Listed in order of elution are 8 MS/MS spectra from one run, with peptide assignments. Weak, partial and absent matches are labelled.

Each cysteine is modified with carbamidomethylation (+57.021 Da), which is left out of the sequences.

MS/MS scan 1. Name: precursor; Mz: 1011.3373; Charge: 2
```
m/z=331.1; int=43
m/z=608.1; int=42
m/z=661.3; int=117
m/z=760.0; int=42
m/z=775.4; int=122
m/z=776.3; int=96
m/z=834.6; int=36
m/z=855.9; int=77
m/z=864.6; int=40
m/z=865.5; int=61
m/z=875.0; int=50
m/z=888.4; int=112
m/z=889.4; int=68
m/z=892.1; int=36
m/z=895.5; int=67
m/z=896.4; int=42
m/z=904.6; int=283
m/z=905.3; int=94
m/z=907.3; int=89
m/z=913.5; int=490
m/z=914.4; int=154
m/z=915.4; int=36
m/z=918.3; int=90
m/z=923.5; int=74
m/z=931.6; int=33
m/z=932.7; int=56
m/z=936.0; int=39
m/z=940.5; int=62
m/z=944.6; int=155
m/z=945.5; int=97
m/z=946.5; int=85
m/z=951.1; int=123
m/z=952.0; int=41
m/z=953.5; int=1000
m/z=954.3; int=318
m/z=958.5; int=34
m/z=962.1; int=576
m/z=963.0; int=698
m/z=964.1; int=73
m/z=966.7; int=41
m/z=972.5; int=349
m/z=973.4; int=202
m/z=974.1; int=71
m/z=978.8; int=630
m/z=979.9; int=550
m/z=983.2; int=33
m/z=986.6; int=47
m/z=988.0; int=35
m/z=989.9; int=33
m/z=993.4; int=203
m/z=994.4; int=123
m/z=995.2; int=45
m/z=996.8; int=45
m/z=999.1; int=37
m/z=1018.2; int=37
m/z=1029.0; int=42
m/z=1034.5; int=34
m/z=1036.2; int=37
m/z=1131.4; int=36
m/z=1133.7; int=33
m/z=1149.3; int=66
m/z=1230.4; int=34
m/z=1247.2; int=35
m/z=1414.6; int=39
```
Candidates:
* S(+79.97)AS(+79.97)SDTS(+79.97)EELNSQDSPK	35%
* S(+79.97)ASS(+79.97)DTS(+79.97)EELNSQDSPK	20%
* S(+79.97)AS(+79.97)SDT(+79.97)SEELNSQDSPK	10%
* S(+79.97)ASS(+79.97)DT(+79.97)SEELNSQDSPK	5%
The peaks do not settle the modification site.
Identified fragments (top candidate):
y3+	331.1
b5+	608.1
y6+	661.3
y14-H3PO4++	760.0
y7+	775.4
y8+	888.4
y8+ isotope	889.4
b8-H3PO4+	907.3
precursor-H3PO4++	962.1
b9-H3PO4+	1036.2
b10-H3PO4+	1149.3
b10+	1247.2
y12+	1414.6

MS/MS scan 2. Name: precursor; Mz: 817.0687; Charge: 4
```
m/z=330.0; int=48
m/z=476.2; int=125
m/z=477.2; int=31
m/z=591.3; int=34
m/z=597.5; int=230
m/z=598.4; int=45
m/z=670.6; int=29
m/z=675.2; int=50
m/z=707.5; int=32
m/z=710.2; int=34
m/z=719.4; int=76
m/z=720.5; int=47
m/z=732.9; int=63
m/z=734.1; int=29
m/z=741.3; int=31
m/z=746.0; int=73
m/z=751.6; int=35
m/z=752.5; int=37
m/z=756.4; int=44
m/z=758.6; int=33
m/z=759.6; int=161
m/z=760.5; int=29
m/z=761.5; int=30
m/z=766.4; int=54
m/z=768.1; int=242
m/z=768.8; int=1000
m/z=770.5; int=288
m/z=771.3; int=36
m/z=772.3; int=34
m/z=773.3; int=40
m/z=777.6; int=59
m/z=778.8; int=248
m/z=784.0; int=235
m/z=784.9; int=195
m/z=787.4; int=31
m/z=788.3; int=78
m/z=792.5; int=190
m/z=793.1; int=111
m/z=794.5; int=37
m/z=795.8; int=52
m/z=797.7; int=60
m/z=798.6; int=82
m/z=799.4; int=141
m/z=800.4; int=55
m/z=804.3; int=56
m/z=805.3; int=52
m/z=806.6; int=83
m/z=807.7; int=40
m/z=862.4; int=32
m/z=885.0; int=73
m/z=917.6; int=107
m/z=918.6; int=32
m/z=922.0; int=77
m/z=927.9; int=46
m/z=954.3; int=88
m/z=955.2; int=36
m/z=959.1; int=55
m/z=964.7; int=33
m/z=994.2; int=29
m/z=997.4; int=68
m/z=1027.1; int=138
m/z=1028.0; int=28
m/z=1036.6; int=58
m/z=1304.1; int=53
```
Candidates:
* GEAEQSEEEGEEEDKAEDAREEGY(+79.97)EPDK selected as M+1	20%
* GEAEQS(+79.97)EEEGEEEDKAEDAREEGYEPDK selected as M+1	10%
The peaks do not settle the modification site.
Identified fragments (top candidate):
y19+++ or y12++	759.6
y6+	788.3
y23+++ or y7+	917.6
y26+++	1027.1

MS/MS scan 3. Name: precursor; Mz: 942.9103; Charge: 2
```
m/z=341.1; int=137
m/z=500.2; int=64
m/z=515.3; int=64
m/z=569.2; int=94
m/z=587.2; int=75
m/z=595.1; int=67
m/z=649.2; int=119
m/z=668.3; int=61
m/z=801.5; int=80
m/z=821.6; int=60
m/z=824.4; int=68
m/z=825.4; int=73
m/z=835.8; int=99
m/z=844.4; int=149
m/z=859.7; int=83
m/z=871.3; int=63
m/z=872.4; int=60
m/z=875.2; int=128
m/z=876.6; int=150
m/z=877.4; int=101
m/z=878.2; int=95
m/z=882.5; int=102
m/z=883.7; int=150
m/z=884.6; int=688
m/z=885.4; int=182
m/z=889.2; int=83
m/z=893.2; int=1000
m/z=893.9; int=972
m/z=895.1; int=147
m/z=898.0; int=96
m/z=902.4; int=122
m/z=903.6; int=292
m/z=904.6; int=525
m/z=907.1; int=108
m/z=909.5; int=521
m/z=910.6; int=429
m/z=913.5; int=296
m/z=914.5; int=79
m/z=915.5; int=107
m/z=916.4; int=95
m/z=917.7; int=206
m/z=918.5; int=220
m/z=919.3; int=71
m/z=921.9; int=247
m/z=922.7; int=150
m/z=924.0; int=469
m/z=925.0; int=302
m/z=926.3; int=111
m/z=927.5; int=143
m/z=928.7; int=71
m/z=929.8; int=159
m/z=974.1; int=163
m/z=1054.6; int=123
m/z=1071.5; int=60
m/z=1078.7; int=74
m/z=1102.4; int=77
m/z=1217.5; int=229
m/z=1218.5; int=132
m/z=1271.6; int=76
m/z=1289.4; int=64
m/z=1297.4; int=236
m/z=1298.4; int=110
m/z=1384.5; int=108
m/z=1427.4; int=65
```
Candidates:
* SPSDLSPES(+79.97)PVLSS(+79.97)PPK selected as M+1	50%
* SPSDLS(+79.97)PESPVLSS(+79.97)PPK selected as M+1	20%
* SPSDLSPES(+79.97)PVLS(+79.97)SPPK selected as M+1	10%
* SPSDLS(+79.97)PESPVLS(+79.97)SPPK selected as M+1	5%
The peaks do not settle the modification site.
Identified fragments (top candidate):
y3+	341.1
b5+	500.2
b6-H2O+	569.2
b6+	587.2
y5+	595.1
y11++	649.2
y15-H3PO4++	801.5
b9-H3PO4+	882.5
precursor-H3PO4++	893.2
y8+	904.6
y9+	1071.5
y10-H3PO4+	1102.4
b12-H2O+	1271.6
b12+	1289.4
y11+	1297.4
y11+ isotope	1298.4
y12+	1384.5

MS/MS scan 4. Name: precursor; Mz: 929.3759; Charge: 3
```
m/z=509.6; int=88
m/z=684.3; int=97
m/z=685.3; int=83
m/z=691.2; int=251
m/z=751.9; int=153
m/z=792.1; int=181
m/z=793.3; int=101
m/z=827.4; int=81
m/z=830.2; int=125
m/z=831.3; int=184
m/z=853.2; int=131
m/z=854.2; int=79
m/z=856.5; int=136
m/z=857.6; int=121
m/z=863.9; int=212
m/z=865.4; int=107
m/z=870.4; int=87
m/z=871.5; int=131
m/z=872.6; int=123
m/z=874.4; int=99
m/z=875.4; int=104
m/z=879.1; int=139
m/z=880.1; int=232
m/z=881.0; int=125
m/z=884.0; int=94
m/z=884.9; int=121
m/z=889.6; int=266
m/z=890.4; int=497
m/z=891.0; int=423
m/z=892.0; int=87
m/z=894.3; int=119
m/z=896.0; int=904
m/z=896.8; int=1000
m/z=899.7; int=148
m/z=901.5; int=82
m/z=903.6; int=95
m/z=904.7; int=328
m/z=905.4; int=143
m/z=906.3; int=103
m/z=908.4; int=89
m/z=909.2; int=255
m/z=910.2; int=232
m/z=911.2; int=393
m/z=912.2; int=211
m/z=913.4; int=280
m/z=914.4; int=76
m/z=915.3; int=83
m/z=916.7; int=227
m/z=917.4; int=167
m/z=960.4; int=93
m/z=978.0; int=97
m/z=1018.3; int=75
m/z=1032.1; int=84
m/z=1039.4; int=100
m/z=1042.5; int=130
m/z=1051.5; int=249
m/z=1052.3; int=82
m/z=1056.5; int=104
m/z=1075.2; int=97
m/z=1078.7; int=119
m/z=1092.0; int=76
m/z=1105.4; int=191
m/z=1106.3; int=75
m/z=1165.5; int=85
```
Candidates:
* QSQIQVFEDGADT(+79.97)TS(+79.97)PETPDSSASK selected as M+1	30%
* QSQIQVFEDGADTTS(+79.97)PET(+79.97)PDSSASK selected as M+1	15%
* QSQIQVFEDGADTT(+79.97)S(+79.97)PETPDSSASK selected as M+1	10%
* QSQIQVFEDGADTT(+79.97)SPET(+79.97)PDSSASK selected as M+1	5%
The peaks do not settle the modification site.
Identified fragments (top candidate):
b6+	684.3
y7+	691.2
b14-H3PO4++	751.9
y15++	827.4
b7+	831.3
precursor-H3PO4+++	896.8
y17++	913.4
b8+	960.4
y18++	978.0
y10+	1018.3
y19++	1051.5
y20-H2O++	1092.0

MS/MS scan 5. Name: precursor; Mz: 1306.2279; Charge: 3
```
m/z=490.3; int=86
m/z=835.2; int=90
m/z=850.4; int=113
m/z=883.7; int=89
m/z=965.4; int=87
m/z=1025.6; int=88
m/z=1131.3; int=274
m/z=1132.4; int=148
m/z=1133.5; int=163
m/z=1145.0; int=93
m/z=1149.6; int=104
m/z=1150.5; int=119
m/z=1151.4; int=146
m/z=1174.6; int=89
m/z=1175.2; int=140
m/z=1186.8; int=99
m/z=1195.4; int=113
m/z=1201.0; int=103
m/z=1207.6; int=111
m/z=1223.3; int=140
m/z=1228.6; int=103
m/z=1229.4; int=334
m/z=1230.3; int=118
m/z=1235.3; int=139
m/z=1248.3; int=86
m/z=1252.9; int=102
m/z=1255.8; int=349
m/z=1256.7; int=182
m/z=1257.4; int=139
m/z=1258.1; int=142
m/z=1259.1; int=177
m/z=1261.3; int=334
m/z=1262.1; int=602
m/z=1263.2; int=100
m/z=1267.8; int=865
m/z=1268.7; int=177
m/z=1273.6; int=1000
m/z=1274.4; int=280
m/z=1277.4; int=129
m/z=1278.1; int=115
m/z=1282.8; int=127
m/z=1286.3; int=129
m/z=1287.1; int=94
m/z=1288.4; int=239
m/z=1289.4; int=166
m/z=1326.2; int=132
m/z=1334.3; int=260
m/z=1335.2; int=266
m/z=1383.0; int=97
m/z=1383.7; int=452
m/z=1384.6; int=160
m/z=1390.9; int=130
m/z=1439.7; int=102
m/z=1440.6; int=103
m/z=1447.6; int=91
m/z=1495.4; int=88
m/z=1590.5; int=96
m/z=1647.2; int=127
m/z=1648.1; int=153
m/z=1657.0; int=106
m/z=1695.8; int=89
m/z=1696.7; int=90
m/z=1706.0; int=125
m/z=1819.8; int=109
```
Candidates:
* EPAPLN(+0.98)GSAAELPATKEENQTGPTTT(+79.97)PS(+79.97)DTQDLDMK selected as M+1	60%
* EPAPLNGSAAELPATKEEN(+0.98)QTGPTTT(+79.97)PS(+79.97)DTQDLDMK selected as M+1	15%
Identified fragments (top candidate):
b5-H2O+	490.3
y7+	850.4
y8+	965.4
y10-H3PO4+	1131.3
b12-H2O+	1133.5
b12+	1151.4
y10+	1229.4
y10+ isotope	1230.3
precursor-H3PO4+++	1273.6
y24-H3PO4++ or y23++	1334.3
y24++	1383.0
y25++	1439.7
y30++	1647.2
b31++	1648.1
b32++	1706.0
b34++	1819.8

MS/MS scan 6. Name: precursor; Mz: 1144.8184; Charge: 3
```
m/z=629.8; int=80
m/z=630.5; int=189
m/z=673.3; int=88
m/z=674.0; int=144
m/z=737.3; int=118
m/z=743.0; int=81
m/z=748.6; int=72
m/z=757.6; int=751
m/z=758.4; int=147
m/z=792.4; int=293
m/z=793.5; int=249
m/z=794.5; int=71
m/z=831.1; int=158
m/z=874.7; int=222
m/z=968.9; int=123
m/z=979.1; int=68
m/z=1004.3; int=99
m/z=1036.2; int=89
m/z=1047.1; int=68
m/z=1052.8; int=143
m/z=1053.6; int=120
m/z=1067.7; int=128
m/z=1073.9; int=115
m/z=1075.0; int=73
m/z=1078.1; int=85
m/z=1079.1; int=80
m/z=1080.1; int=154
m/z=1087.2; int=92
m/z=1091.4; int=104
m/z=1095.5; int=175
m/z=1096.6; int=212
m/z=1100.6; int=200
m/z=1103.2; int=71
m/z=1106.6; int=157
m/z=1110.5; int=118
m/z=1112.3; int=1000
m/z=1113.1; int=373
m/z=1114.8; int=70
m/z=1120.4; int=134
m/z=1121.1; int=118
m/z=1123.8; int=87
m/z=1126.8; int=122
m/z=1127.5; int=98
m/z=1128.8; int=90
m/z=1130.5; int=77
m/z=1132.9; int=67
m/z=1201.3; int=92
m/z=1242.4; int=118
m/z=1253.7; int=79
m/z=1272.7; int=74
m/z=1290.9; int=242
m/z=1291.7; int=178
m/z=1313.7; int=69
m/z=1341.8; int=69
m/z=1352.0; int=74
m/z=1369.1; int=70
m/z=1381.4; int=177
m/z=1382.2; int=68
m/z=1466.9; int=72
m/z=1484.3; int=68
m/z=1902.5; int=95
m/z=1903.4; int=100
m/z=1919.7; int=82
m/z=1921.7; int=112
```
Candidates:
* GTTPSDLT(+79.97)PDDS(+79.97)PLQSFPASPTST(+79.97)PPPAPASR	35%
* GTTPSDLT(+79.97)PDDS(+79.97)PLQSFPASPTS(+79.97)TPPPAPASR	15%
The peaks do not settle the modification site.
Identified fragments (top candidate):
y12++	629.8
y15++	757.6
y8+	792.4
y16++	831.1
y17++	874.7
y21-H3PO4++	1078.1
precursor-H3PO4+++	1112.3
y21++	1126.8
y23++	1242.4
y24++	1290.9
b26-H3PO4++	1369.1
y25++	1381.4
b27++	1466.9
b17+	1919.7

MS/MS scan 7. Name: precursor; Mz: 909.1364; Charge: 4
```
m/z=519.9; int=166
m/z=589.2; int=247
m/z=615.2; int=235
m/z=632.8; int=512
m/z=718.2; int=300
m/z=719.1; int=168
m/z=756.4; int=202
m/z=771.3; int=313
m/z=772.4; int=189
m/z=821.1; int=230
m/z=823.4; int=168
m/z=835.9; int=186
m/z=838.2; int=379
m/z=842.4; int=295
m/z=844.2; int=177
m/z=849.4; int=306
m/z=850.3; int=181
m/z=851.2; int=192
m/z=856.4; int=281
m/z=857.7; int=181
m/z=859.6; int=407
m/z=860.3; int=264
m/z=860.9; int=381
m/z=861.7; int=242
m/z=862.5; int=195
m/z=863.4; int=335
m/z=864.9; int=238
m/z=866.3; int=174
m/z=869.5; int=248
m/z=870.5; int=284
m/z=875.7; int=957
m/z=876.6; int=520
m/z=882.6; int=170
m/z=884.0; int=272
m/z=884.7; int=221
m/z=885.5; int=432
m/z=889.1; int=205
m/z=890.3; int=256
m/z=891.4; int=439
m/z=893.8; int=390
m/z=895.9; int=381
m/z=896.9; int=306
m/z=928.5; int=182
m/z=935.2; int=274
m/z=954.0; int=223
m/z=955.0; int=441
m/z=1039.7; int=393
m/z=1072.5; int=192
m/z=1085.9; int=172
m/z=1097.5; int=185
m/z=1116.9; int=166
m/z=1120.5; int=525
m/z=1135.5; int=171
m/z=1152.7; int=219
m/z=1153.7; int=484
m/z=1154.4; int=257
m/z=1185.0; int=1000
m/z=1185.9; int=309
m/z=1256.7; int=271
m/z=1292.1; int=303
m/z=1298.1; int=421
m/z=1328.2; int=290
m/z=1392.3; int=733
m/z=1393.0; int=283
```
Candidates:
* KLGGLLPAGGENGPEAT(+79.97)DVS(+79.97)DEDEAAEMEDEAVR selected as M+2	80%
* KLGGLLPAGGEN(+0.98)GPEAT(+79.97)DVS(+79.97)DEDEAAEMEDEAVR selected as M+1	10%
A deamidated peptide is hard to tell from a heavier isotope of the unmodified one.
Identified fragments (top candidate):
y5+	589.2
y6+	718.2
y6+ isotope	719.1
y7+	849.4
y7+ isotope	850.3
b18-H2O++	870.5
y19-H3PO4++	1072.5
y18++ or b22-H3PO4++	1085.9
y10+	1120.5
b24++	1256.7
b25++	1292.1
b27++	1392.3

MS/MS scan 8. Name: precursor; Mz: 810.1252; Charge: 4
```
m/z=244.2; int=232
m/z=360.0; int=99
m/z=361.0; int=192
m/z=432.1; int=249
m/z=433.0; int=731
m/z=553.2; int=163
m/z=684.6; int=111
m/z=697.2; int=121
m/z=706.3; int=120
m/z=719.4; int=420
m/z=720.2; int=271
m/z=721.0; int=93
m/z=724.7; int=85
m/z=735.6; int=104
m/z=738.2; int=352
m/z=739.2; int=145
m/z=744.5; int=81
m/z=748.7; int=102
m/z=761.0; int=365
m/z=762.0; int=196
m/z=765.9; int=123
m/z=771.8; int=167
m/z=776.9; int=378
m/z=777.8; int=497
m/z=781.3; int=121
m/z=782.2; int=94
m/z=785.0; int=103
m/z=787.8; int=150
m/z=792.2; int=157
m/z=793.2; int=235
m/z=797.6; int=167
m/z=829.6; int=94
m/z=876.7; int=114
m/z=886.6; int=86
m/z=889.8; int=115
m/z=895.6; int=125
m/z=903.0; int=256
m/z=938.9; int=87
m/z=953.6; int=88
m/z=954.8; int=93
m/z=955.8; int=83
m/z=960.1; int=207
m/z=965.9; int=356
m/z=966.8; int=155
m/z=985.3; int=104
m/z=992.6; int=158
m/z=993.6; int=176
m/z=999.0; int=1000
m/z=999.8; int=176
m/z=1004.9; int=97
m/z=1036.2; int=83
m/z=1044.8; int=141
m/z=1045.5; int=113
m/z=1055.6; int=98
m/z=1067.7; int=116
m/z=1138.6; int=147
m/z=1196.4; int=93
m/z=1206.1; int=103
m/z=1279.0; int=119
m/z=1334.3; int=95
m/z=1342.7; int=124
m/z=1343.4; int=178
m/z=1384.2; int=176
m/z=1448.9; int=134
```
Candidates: none found

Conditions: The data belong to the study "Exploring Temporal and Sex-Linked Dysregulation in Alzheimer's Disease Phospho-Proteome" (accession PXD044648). Species of origin: Mus musculus. Recorded for this sample: material: hippocampus; time: 9 months of age; extract: TiO2-enriched phosphopeptides. Protein cleavage by trypsin. These are CID spectra acquired on LTQ Orbitrap Elite. Fragment m/z values are accurate only to about 0.5.